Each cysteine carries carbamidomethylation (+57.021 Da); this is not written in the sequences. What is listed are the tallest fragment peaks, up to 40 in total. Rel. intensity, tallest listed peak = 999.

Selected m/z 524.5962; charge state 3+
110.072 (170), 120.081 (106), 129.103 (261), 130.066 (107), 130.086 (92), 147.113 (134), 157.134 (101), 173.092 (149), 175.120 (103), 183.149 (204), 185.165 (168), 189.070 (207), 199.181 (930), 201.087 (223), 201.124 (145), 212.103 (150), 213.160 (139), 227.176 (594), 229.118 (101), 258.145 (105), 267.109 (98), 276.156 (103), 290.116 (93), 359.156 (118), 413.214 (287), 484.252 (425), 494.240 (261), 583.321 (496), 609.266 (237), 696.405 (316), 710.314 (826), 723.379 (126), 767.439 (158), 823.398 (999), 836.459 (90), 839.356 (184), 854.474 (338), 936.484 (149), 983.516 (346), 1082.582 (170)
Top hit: MGTAEVESALVAHEK
Assignment confidence: almost certain, 99%
Molecular formula: C66H110N18O24S
Mass error: +0.4 ppm
Share of listed intensity explained: 39%
Bonds covered: 12 of 14
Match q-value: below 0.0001
Observed mass: 1570.767 Da
Residues the ladder does not order: M1-G2, A4-E5
Identified fragments:
- y(1) +K, 147.113
- y(2) +E, 276.156
- y(3) +H, 413.214
- y(4) +A, 484.252
- y(5) +V, 583.321
- y(6) +L, 696.405
- y(7) +A, 767.439
- y(8) +S, 854.474
- y(9) +E, 983.516
- y(10) +V, 1082.582
- b(2) +MG, 189.070
- b(3) +T, 290.116
- y(1)-H2O, 129.103
- y(1)-NH3, 130.086
- y(2)-H2O, 258.145
- y(8)-H2O, 836.459
- internal-GTAE, 359.156
- imm. H, 110.072

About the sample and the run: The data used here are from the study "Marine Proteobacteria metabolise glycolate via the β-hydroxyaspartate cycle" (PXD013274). Organism: Paracoccus denitrificans PD1222. Digestion was done with trypsin. Data acquired on Q Exactive.